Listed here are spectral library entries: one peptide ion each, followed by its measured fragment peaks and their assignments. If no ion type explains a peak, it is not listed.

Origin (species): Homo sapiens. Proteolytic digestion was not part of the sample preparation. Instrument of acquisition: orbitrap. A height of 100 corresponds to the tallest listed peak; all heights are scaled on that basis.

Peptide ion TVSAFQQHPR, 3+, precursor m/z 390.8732
    173.129=100 "a_2"
    812.418=47 "y_6"
    272.172=35 "y_2"
    120.081=35 "imm F"
    665.349=31 "y_5"
    537.290=26 "y_4"
    131.082=16 "internal-SA-CO"
    101.072=15 "imm Q"
    175.120=14 "y_1"
    201.124=14 "b_2"
    409.231=13 "y_3"
    485.748=10 "y_8(2+)"
    159.077=10 "internal-SA"
    648.319=8 "y_5-NH3"
    276.135=8 "internal-FQ"
    84.045=6 "imm Q-NH3"
    110.072=6 "imm H"
    187.108=4 "internal-VS"
    183.113=4 "b_2-H2O"
    324.664=4 "y_5-NH3(2+)"
    205.119=4 "y_3(2+)"
    442.228=4 "y_7(2+)"
    159.114=4 "internal-VS-CO"
    306.146=3 "internal-SAF"
    255.145=3 "y_2-NH3"
    191.118=3 "internal-AF-CO"
    520.263=2 "y_4-NH3"
    219.113=1 "internal-AF"
    883.453=1 "y_7"
    333.181=1 "y_5(2+)"
ID confidence: near certain

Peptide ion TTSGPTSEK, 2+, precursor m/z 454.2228
    705.344=100 "y_7"
    175.108=52 "a_2"
    618.312=43 "y_6"
    130.086=38 "y_1-NH3"
    203.103=29 "b_2"
    561.289=22 "y_5"
    74.061=19 "a_1"
    687.333=13 "y_7-H2O"
    129.103=13 "y_1-H2O"
    185.092=12 "b_2-H2O"
    363.189=9 "y_3"
    70.066=7 "imm P"
    806.389=6 "y_8"
    147.113=6 "y_1"
    272.121=4 "b_3-H2O"
    84.082=4 "imm K-NH3"
    189.087=3 "internal-TS"
    276.155=3 "y_2"
    464.236=2 "y_4"
    84.045=2 "imm E-H2O"
    161.092=2 "internal-TS-CO"
    445.213=2 "precursor-H2O(2+)"
    238.121=2 "internal-GPT-H2O"
    199.108=1 "internal-PT"
    415.186=1 "internal-PTSE"
    258.146=1 "y_2-H2O"
    171.076=1 "internal-TS-H2O"
    256.129=1 "internal-GPT"
ID confidence: near certain

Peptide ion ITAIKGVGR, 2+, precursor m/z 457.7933
    801.496=100 "y_8"
    700.448=77 "y_7"
    914.579=71 "precursor"
    516.326=51 "y_5"
    86.097=48 "imm L/I"
    388.231=42 "y_4"
    629.410=31 "y_6"
    268.166=29 "b_3-H2O"
    187.145=15 "a_2"
    215.139=13 "b_2"
    197.129=13 "b_2-H2O"
    286.177=11 "b_3"
    157.134=10 "internal-AI-CO"
    175.120=8 "y_1"
    258.667=8 "y_5(2+)"
    72.082=5 "imm V"
    185.128=5 "internal-AI"
    173.093=5 "internal-TA"
    392.245=4 "y_8-H2O(2+)"
    371.265=4 "a_4"
    145.098=3 "internal-TA-CO"
    74.061=3 "imm T"
    242.187=3 "internal-IK"
    84.081=2 "imm K-NH3"
    112.087=1 "imm R-NH3"
    399.261=1 "b_4"
    232.141=1 "y_2"
    331.210=1 "y_3"
ID confidence: near certain

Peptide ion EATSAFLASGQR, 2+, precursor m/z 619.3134
    778.421=100 "y_7"
    518.270=59 "y_5"
    631.352=58 "y_6"
    936.493=38 "y_9"
    849.460=35 "y_8"
    447.232=25 "y_4"
    1037.539=23 "y_10"
    201.087=13 "b_2"
    173.092=12 "a_2"
    442.194=12 "b_5-H2O"
    284.125=10 "b_3-H2O"
    175.120=9 "y_1"
    360.198=9 "y_3"
    183.077=7 "b_2-H2O"
    120.081=6 "imm F"
    171.077=6 "internal-TS-H2O"
    371.157=5 "b_4-H2O"
    86.097=5 "imm L/I"
    589.263=5 "b_6-H2O"
    302.135=3 "b_3"
    161.093=3 "internal-TS-CO"
    102.056=3 "a_1"
    610.807=3 "precursor-NH3(2+)"
    614.331=2 "y_6-NH3"
    306.146=2 "internal-SAF"
    501.248=2 "y_5-NH3"
    189.087=2 "internal-TS"
    460.206=1 "b_5"
    159.077=1 "internal-SA"
    761.401=1 "y_7-NH3"
    510.272=1 "y_10-H2O(2+)"
ID confidence: near certain